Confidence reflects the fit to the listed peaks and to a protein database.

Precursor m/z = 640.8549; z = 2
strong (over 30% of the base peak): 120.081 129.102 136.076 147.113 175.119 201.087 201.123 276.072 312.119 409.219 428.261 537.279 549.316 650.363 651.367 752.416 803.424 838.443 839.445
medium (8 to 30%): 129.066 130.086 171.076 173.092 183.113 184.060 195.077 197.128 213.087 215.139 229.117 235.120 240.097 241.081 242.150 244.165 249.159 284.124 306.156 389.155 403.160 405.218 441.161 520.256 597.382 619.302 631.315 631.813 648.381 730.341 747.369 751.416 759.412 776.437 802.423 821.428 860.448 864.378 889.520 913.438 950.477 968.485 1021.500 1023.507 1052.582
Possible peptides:
* EVYLQVPHAPK [almost certain, 99%]
PTMs: none | Monoisotopic mass: 1279.6925 Da | Precursor error: +2.2 ppm | Explained intensity: 24% | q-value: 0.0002 | Protein: Sialoadhesin (Siglec1, Q62230) | Species: Mus musculus | Observed mass: 1279.695 Da
Assignments: 129.102 -> y1-H2O, 130.086 -> y1-NH3, 136.076 -> imm. Y, 147.113 -> y1, 201.123 -> a2, 229.117 -> b2, 244.165 -> y2, 306.156 -> int PHA, 549.316 -> y5, 648.381 -> y6, 759.412 -> y7-NH3, 776.437 -> y7, 889.520 -> y8, 1052.582 -> y9

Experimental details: Source organism: Mus musculus. Immunoprecipitation-mass spectrometry with an anti-ASC antibody was used to find proteins that interact with ASC during NLRP3 inflammasome stimulation. Wild-type and Asc knockout mouse bone marrow-derived macrophages were stimulated with LPS and ATP. The knockout IP serves as the background control. Sample conditions: material: bone marrow-derived macrophages; genotype: wild type; treatment: LPS plus ATP; dose: LPS 500 ng/mL, ATP 5 mM; extract: anti-ASC immunoprecipitation. Enzymatic digestion was performed using trypsin. For these measurements the instrument was Q Exactive HF and fragmentation was done by HCD.